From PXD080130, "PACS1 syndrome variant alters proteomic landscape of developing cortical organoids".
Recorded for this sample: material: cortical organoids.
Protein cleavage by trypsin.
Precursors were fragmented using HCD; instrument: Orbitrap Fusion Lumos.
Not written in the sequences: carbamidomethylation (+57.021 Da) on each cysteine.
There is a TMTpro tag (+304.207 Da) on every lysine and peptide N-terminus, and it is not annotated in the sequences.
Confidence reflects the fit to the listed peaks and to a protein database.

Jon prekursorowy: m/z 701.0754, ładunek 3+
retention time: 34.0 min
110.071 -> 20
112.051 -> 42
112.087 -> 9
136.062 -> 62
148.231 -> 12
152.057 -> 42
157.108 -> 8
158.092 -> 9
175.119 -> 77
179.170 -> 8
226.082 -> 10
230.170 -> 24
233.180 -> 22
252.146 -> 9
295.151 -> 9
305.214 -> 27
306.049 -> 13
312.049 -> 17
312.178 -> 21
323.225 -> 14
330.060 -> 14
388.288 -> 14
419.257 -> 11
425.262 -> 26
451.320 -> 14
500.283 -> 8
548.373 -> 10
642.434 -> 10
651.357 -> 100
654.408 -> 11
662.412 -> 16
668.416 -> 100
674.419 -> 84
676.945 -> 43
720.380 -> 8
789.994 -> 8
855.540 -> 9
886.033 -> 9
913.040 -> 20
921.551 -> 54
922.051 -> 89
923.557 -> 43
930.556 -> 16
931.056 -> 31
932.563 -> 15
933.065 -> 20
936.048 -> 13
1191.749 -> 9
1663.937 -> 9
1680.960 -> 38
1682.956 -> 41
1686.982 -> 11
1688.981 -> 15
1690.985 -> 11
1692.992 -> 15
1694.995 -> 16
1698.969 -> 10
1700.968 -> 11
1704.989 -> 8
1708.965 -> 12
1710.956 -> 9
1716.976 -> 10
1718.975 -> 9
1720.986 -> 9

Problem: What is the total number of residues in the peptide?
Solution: 9 residues.

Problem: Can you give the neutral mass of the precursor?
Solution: Evaluating 3 × (m/z − 1.00728) gives 2100.204 Da.

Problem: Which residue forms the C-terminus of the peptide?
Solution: Arginine (R).

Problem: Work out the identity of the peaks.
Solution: 175.119 = y1 +R, 312.178 = y2 +H, 425.262 = y3 +I, 651.357 = y5 +PE, 1682.956 = y8 +KKS(ph), 419.257 = b1 +N, 642.434 = b3^2+ +KK, 157.108 = y1-18, 158.092 = y1-17, 295.151 = y2-17, 720.380 = y6-98, 676.945 = b4-98^2+, 789.994 = b6-98^2+, 668.416 = parent-98^3+, 110.071 = imm H, 112.087 = imm R-17, 305.214 = cleaved tag

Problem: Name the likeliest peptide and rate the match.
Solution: NKKS(ph)PEIHR, 99%